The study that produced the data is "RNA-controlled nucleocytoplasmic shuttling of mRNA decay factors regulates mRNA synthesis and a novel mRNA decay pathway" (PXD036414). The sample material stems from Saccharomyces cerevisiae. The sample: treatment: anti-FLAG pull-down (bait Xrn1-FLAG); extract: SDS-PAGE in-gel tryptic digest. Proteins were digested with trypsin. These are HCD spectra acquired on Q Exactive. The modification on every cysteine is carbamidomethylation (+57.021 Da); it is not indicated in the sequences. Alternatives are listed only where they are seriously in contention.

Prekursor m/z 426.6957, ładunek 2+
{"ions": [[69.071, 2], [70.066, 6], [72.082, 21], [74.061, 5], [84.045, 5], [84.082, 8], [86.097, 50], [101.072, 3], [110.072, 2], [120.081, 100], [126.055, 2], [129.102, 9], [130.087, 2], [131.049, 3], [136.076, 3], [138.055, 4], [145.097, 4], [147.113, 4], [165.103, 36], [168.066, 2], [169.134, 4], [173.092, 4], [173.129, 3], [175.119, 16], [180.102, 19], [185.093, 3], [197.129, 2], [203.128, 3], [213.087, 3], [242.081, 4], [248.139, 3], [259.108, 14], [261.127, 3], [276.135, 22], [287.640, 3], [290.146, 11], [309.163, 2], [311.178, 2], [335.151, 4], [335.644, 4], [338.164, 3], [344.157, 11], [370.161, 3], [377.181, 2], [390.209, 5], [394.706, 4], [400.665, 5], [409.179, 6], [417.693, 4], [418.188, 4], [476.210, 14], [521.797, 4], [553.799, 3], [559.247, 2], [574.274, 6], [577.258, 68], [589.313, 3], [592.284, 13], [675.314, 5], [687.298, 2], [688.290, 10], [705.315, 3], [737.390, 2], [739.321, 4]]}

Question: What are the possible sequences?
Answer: FQTGEDR
Confidence in the match: 0.98

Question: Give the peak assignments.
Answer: 175.119 (y1) | 290.146 (y2) | 476.210 (y4) | 577.258 (y5) | 705.315 (y6) | 276.135 (b2) | 377.181 (b3) | 559.247 (y5-H2O) | 688.290 (y6-NH3) | 344.157 (y6-H2O++) | 259.108 (b2-NH3) | 248.139 (a2) | 417.693 (precursor-H2O++) | 418.188 (precursor-NH3++) | 74.061 (T immonium) | 84.045 (E-H2O immonium) | 101.072 (Q immonium) | 120.081 (F immonium)